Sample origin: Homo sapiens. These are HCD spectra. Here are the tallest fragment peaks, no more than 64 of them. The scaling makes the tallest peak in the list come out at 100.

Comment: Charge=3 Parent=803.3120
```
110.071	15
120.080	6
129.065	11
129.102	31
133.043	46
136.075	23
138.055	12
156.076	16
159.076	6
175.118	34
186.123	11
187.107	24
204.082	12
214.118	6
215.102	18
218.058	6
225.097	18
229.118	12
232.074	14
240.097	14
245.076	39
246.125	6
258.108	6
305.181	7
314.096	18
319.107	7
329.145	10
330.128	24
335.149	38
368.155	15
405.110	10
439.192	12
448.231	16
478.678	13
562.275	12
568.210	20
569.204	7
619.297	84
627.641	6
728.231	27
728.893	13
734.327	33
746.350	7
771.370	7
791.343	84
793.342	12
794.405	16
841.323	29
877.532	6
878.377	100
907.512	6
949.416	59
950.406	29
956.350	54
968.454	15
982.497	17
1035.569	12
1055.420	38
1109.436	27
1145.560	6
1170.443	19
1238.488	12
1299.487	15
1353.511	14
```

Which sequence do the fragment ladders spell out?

Precursor m/z = 803.3120, charge = 3+, neutral mass = 2406.914 Da.

y ions in order from the C-terminus, measured from water plus a proton (19.018):
y1 175.118: +156.100 = R
y2 335.149: +160.031 = C(+57.02)
y3 448.231: +113.082 = L/I
y4 562.275: +114.044 = N
y5 619.297: +57.022 = G
y6 734.327: +115.030 = possibly D
y7 791.343: +57.016 = G
y8 878.377: +87.034 = S
y9 949.416: +71.039 = A
y10 1109.436: +160.020 = C(+57.02)
y11 1238.488: +129.052 = E
y12 1353.511: +115.023 = D
Between the last y ion and the whole peptide (MH+): 1054.41 = an unassigned stretch

The b series goes from the N-terminus, and its starting value is a proton (1.007):
b2 225.097: +224.090 = a gap that fits H + S (order open)
b 568.210: +343.113 = an unassigned stretch
b 841.323: +273.113 = a gap that fits C(+57.02) + L/I, or S + W (order open)
b 956.350: +115.027 = D
b 1055.420: +99.070 = V
b 1170.443: +115.023 = D
b 1299.487: +129.044 = E

Combined: <224.090><343.113><273.113>DVDEC(cam)ASG<115.030>GNLC(cam)R. These steps give only the mass of each gap. Any L could be I.

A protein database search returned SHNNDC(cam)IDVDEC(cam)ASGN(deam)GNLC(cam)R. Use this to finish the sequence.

224.090: SH, 224.091 by calculation
343.113: NND, 343.113 by calculation
273.113: C(cam)I, 273.115 by calculation
115.030: N(deam), 115.027 by calculation
Total: 2406.922 Da calculated, 2406.914 Da from the precursor.

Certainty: firm
Peak labels: y(8) at 878.377; y(7) at 791.343; y(5) at 619.297; y(9) at 949.416; b(8) at 956.350; Imm-C(cam) at 133.043; int(DE) at 245.076; y(2) at 335.149; b(9) at 1055.420; y(1) at 175.118; y(6) at 734.327; b(7) at 841.323; y(10) at 1109.436; int(DVD) at 330.128; int(DV-CO) at 187.107; b(5) at 568.210; b(10) at 1170.443; int(DV) at 215.102; b(2) at 225.097; y(3) at 448.231; b(11) at 1299.487; Imm-H at 110.071; y(12) at 1353.511; int(C(cam)A) at 232.074; b(8)^2 at 478.678; int(ID) at 229.118; y(4) at 562.275; y(11) at 1238.488; int(DEC(cam)) at 405.110; int(C(cam)AS) at 319.107; int(AS) at 159.076